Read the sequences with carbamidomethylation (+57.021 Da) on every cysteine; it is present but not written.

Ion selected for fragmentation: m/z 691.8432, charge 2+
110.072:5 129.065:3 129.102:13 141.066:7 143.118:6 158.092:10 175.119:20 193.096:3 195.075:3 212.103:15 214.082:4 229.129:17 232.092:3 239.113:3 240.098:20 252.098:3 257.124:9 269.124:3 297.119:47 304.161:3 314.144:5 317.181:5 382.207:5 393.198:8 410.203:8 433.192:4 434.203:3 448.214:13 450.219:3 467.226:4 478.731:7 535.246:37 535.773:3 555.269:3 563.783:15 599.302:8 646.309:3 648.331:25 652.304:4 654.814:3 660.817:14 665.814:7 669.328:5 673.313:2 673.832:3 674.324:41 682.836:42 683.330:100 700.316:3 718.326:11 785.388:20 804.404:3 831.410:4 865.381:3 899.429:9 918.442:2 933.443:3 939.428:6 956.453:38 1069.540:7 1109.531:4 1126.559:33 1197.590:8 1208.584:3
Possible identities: no reliable match
Measured neutral mass: 1381.672 Da

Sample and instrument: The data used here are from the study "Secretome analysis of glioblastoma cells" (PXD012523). The sample under study is from Homo sapiens. The sample: strain: LN308 glioblastoma cell line; material: conditioned medium (secretome); medium: serum-free DMEM; extract: ethanol-precipitated proteins, tryptic digest. Cleaved with trypsin. Fragmentation by HCD; spectra measured on Q Exactive.